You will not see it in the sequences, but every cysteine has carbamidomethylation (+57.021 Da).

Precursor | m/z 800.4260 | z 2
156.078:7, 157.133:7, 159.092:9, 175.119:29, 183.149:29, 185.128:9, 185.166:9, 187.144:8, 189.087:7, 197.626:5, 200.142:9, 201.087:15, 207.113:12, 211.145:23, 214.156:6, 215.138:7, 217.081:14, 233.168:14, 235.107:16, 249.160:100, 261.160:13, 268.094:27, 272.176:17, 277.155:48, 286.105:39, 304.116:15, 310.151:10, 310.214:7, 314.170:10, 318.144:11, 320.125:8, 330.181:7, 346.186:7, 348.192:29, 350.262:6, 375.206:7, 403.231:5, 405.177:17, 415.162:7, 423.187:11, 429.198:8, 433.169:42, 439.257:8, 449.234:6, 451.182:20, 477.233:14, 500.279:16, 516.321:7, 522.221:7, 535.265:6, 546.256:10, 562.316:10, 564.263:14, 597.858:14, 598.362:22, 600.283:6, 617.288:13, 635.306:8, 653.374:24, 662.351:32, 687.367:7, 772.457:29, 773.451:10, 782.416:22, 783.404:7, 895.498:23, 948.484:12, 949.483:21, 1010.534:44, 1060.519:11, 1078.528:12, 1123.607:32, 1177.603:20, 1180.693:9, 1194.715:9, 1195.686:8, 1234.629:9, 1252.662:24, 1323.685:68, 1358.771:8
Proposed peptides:
1) YIAELDLEHLLDR, secure, 99%
Modified residues: none
Mass error: +4.4 ppm
Share of listed intensity explained: 45%
Bonds covered: 10 of 12
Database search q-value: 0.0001
Residues whose order the peaks leave open: Y1-I2, L11-D12
Ions assigned: internal IA-CO 157.133, y1 175.119, internal IA 185.128, internal AE 201.087, a2 249.160, b2 277.155, internal IAE 314.170, b3-H2O 330.181, b3 348.192, y3 403.231, internal AELD 429.198, y7-H2O^2 439.257, b4 477.233, y4 516.321, y9^2 562.316, y5 653.374, y11^2 662.351, y6 782.416, y7 895.498, y8 1010.534, y9 1123.607, y10-H2O 1234.629, y10 1252.662, y11 1323.685

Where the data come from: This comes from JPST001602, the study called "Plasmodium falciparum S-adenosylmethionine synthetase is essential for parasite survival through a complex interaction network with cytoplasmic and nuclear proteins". Experimental condition: organism: Plasmodium falciparum; strain: NF54; extract: streptavidin pull-down of biotinylated proteins; method: nanoLC-MS/MS Orbitrap Exploris 480 DDA positive mode. Digest: trypsin. The method of fragmentation was HCD.